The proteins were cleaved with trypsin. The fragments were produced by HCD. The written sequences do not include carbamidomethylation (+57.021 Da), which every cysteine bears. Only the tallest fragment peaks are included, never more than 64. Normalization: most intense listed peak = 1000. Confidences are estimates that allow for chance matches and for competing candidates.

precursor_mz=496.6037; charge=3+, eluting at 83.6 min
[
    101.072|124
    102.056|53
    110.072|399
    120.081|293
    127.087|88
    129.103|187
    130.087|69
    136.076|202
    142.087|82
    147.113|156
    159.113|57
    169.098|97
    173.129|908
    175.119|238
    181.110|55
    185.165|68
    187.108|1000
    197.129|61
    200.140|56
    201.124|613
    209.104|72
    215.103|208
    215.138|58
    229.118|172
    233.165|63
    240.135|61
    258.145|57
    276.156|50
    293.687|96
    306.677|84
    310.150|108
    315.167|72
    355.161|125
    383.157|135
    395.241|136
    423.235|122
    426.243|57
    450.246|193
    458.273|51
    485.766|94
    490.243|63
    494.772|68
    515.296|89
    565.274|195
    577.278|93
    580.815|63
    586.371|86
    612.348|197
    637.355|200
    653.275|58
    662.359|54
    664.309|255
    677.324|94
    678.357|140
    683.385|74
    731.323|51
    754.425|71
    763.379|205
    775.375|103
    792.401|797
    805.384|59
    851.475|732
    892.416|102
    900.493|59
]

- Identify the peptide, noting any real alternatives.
  DVLTAHPAAPGPVSR
Confidence: confident, 99%

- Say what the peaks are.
  y1: 175.119
y4: 458.273
y5: 515.296
y6: 612.348
y6^2: 306.677
y7: 683.385
y8: 754.425
y9: 851.475
y9^2: 426.243
y10^2: 494.772
y12^2: 580.815
y13^2: 637.355
b2: 215.103
y10-H2O^2: 485.766
a2: 187.108
int(PAA): 240.135
int(TAH): 310.150
int(LTAH): 423.235
immonium H: 110.072